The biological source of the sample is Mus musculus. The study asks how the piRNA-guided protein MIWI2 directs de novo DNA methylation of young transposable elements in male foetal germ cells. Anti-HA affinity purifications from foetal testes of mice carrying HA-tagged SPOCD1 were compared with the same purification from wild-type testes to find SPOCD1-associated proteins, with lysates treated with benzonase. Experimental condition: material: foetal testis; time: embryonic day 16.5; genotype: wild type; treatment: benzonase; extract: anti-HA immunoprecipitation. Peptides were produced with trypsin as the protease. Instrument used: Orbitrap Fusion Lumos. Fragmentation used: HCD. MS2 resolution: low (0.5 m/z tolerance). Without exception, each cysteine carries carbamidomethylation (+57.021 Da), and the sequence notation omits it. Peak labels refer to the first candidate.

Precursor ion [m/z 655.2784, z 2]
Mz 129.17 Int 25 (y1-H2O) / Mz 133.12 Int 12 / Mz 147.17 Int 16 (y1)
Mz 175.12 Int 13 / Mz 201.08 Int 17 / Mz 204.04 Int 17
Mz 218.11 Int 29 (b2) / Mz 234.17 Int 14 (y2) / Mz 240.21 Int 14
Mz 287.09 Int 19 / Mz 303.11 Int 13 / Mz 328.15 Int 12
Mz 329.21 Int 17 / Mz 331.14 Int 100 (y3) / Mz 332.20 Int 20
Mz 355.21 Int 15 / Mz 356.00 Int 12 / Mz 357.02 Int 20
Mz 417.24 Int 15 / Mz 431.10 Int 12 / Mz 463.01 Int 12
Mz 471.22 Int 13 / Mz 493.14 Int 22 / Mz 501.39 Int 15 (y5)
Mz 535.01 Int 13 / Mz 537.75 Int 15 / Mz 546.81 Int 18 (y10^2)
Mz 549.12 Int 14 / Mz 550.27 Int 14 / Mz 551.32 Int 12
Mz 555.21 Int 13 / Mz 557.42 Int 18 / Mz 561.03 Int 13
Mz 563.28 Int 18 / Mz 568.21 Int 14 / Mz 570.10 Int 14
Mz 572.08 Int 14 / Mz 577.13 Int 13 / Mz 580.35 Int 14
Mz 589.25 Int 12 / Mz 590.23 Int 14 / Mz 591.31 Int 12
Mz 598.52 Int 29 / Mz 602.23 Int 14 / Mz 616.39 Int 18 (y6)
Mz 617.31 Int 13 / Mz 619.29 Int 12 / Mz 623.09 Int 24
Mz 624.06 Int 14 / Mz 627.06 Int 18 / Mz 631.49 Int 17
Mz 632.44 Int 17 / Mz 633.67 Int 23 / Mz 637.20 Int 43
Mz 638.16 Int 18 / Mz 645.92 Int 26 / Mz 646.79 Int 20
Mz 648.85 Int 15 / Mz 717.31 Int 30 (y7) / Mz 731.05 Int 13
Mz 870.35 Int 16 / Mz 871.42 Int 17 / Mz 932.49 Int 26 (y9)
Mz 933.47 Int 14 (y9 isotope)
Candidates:
#1 GCCSQTDGLPSK, probability 0.99
Chemical formula: C50H84N16O21S2 | Calculated monoisotopic mass: 1308.5438 Da | Bonds covered: 8 of 11 | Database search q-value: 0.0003 | Protein: Serine-protein kinase ATM (Atm, Q62388) | Residues: 197-208